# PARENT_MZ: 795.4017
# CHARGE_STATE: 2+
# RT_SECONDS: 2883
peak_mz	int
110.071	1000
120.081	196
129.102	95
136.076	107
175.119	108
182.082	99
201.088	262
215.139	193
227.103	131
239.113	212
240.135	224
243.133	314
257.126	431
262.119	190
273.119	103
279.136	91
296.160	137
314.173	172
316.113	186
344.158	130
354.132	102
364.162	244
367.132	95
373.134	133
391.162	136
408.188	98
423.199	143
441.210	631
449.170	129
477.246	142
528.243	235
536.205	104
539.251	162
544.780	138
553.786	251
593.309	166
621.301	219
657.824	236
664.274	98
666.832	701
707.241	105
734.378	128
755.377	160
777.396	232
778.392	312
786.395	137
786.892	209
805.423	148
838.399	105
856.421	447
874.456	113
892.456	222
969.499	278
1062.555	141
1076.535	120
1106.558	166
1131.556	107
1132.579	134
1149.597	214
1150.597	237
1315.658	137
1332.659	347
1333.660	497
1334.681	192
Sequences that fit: {"GSIPEHITNLSPSHT": "99%"}
PTMs: none | Mass error: +2.7 ppm | Bond coverage: 9 of 14 | Protein: NADH-ubiquinone oxidoreductase chain 4 (mt-nd4, Q9MIY1) | Residues: 418-432 | Organism: Danio rerio | Neutral mass: 1588.789 Da | Termini: one end was not made by the enzyme
Interpreted peaks: 110.071 imm. H | 666.832 y12++ | 441.210 y4 | 1333.660 b13 | 856.421 y8 | 257.126 y2 | 1332.659 y12 | 969.499 y9 | 553.786 y10++ | 364.162 int PEH | 1150.597 b11 isotope | 657.824 y12-H2O++ | 528.243 y5 | 240.135 b3-H2O | 621.301 b6 | 1149.597 b11 | 239.113 y2-H2O | 786.892 precursor-NH3++ | 215.139 int IT | 593.309 a6 | 1106.558 y10 | 755.377 y7 | 423.199 y4-H2O | 477.246 int IPEH | 1062.555 b10 | 544.780 y10-H2O++ | 786.395 precursor-H2O++ | 1315.658 b13-H2O | 1132.579 b11-NH3 | 227.103 int PE | 344.158 y3 | 734.378 b7 | 838.399 y8-H2O

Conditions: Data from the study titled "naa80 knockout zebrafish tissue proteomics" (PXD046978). Organism(s): Danio rerio. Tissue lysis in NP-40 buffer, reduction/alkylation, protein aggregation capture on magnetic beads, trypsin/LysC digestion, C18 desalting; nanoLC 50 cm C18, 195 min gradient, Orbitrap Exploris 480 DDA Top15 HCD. Recorded for this sample: material: gut; genotype: wild type. The proteins were cleaved with trypsin. How were the spectra acquired? On Orbitrap Exploris 480, using HCD.